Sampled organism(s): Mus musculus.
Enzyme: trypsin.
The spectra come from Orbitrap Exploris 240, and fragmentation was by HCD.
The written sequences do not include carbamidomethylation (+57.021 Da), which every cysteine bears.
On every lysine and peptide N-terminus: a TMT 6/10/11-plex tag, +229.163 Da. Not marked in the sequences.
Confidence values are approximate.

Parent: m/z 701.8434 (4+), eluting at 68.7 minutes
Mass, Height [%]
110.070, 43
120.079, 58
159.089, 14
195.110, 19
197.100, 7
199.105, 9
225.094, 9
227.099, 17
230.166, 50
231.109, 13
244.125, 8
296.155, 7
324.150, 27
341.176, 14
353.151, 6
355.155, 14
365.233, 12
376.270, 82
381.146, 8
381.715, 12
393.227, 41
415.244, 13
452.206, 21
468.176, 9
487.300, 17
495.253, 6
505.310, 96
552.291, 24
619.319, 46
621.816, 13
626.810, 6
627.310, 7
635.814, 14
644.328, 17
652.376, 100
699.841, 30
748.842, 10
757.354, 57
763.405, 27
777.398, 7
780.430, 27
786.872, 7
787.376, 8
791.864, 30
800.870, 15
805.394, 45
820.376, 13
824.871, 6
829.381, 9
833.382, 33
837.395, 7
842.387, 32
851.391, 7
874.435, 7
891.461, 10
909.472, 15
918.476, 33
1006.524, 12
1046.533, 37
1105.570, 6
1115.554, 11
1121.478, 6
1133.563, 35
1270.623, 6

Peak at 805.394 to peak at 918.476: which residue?
A residue mass of 113.084, that of leucine or isoleucine (L/I), matches the observed gap of 113.082.

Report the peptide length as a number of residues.
19 amino acid residues.

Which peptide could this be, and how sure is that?
YPEWLQSHQDSTPPEQFEK - 0.99

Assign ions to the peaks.
mz,ion
110.070,imm(H)
120.079,imm(F)
159.089,imm(W)
195.110,int PP
197.100,int SH-CO
199.105,int TP
225.094,int SH
227.099,int PE
230.166,tag ion
296.155,int TPP
324.150,int PPE
353.151,int QSH
355.155,int PEQ
365.233,a1
376.270,y1
381.146,int HQD
381.715,y4-H2O 2+
393.227,b1
452.206,int PPEQ
468.176,int SHQD
487.300,y2-H2O
495.253,y6-NH3 2+
505.310,y2
552.291,y7 2+
619.319,b3
626.810,b8-H2O 2+
627.310,b8-H2O 2+ 13C
635.814,b8 2+
652.376,y3
699.841,b9 2+
748.842,b10-NH3 2+
757.354,b10 2+
763.405,y4-NH3
777.398,a4
780.430,y4
791.864,b11-H2O 2+
800.870,b11 2+
805.394,b4
842.387,b12-H2O 2+
851.391,b12 2+
891.461,y5-H2O
909.472,y5
918.476,b5
1006.524,y6
1046.533,b6
1105.570,a7
1115.554,b7-H2O
1133.563,b7
1270.623,b8

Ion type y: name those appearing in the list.
y1, y2, y3, y4, y5, y6 and y7.

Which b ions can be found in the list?
b1, b3, b4, b5, b6, b7, b8, b9, b10, b11 and b12.